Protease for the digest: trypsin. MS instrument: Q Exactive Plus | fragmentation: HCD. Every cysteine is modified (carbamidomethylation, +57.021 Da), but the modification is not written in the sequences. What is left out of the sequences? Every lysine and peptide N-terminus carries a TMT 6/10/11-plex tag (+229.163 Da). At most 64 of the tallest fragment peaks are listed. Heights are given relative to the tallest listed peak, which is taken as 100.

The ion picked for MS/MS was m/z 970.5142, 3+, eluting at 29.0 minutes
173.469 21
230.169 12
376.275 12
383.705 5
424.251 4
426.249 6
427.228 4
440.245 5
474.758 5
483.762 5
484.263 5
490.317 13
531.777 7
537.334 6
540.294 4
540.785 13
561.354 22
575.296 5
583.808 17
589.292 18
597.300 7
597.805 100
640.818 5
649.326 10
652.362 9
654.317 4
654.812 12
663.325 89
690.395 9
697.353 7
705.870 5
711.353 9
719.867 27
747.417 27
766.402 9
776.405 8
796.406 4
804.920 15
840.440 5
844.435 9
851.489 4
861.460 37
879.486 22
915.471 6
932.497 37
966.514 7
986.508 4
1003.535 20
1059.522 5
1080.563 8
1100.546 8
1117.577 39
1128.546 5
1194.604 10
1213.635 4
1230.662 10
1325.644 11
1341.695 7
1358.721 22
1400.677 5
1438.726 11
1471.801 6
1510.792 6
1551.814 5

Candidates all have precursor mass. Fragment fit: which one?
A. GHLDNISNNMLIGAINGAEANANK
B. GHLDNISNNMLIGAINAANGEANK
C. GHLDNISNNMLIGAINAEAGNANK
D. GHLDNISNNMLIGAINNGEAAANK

The answer is B, GHLDNISNNMLIGAINAANGEANK.

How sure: secure, 99%
Peak annotations: 230.17 tag ion | 376.28 y1 | 383.71 b5++ | 424.25 b2 | 440.25 b6++ | 474.76 b7-H2O++ | 483.76 b7++ | 484.26 b7++ isotope | 490.32 y2 | 531.78 b8-H2O++ | 537.33 b3 | 540.79 b8++ | 561.35 y3 | 589.29 b9-NH3++ | 597.81 b9++ | 652.36 b4 | 654.32 b10-H2O++ | 654.81 b10-NH3++ | 663.33 b10++ | 690.40 y4 | 711.35 b11-NH3++ | 719.87 b11++ | 747.42 y5 | 766.40 b5 | 776.41 b12++ | 796.41 b13-NH3++ | 804.92 b13++ | 840.44 b14++ | 844.44 y6-NH3 | 851.49 a6 | 861.46 y6 | 879.49 b6 | 915.47 y7-NH3 | 932.50 y7 | 966.51 b7 | 986.51 y8-NH3 | 1003.54 y8 | 1080.56 b8 | 1100.55 y9-NH3 | 1117.58 y9 | 1194.60 b9 | 1213.64 y10-NH3 | 1230.66 y10 | 1325.64 b10 | 1341.70 y12-NH3 | 1358.72 y12 | 1438.73 b11 | 1471.80 y13 | 1551.81 b12